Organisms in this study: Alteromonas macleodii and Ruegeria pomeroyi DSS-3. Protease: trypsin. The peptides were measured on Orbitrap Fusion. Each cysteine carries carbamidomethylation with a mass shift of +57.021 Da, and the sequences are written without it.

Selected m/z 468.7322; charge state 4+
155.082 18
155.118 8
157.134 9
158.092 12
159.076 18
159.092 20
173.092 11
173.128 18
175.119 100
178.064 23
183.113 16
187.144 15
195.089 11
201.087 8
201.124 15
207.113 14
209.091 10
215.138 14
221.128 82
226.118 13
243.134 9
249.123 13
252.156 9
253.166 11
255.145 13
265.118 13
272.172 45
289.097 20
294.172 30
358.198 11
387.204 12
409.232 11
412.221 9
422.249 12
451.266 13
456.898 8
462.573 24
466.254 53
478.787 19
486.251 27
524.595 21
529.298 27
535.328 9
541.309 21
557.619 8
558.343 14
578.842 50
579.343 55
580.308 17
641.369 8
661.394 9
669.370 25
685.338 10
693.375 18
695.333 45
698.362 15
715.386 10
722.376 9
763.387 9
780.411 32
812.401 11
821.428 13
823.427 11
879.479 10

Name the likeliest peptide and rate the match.
CQVQHGPWVSNLGHPR
Match probability: 0.99

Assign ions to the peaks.
158.092,y1-NH3
159.092,immonium W
175.119,y1
255.145,y2-NH3
272.172,y2
289.097,b2
409.232,y3
466.254,y4
693.375,y6
763.387,y7-NH3
780.411,y7
879.479,y8

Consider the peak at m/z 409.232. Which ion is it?
At m/z 409.232: y3, corresponding to the last 3 residues (HPR), charge 1+.